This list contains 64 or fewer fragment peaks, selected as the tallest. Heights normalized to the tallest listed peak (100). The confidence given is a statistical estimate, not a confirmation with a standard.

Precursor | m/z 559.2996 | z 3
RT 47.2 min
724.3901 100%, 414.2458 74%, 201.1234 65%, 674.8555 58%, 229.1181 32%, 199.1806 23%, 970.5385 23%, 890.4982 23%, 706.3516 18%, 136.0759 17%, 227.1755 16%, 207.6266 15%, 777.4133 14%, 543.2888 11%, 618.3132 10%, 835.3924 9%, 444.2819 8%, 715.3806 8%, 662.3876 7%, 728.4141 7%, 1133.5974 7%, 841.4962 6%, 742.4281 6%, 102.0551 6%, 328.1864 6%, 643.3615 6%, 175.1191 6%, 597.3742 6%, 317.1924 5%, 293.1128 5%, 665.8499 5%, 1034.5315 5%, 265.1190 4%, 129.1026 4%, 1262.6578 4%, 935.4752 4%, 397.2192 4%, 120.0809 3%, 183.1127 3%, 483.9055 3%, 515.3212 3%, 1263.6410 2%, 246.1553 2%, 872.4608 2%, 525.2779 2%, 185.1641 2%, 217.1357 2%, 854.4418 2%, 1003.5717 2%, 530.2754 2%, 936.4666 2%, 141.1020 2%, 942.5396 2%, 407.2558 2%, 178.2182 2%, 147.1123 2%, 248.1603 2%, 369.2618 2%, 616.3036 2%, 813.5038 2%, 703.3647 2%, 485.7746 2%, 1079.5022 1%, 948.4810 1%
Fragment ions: y1 (175.12); y2 (246.16); y3 (317.19); y4 (414.25); y4(2+) (207.63); y5 (543.29); y6 (706.35); y7 (835.39); y8 (948.48); y10(2+) (618.31); y11(2+) (674.86); y12(2+) (724.39); b2 (229.12); b3 (328.19); b5 (597.37); b6 (728.41); b7 (841.50); b8 (970.54); b8(2+) (485.77); b9 (1133.60); y4-NH3 (397.22); y5-H2O (525.28); y11-H2O(2+) (665.85); y12-H2O(2+) (715.38); a2 (201.12); a7 (813.50); a8 (942.54); int(EY-CO) (265.12); int(EY) (293.11); int(VLR) (369.26); int(RMLE) (530.28); imm. E (102.06); imm. Y (136.08)
Putative IDs:
1. DLVLRMLEYEPAAR (99%)
Modifications: none
Calculated monoisotopic mass: 1674.8763 Da
Cleavages seen: 12 of 13
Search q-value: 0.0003
Observed mass: 1674.877 Da
Order not fixed by the main ion series: D1-L2

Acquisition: Synthetic tryptic peptides representing human proteins were made in pools of about 1,000 peptides and measured by LC-MS/MS. Runs differ by peptide pool and by fragmentation method (HCD, CID, ETD, EThCD), to build a spectral library for deep-learning spectrum prediction. The sample: run type: standard; material: synthetic tryptic peptide pool. Data were collected with HCD fragmentation on Orbitrap Fusion ETD. No biological sample was used; the peptides were synthesised.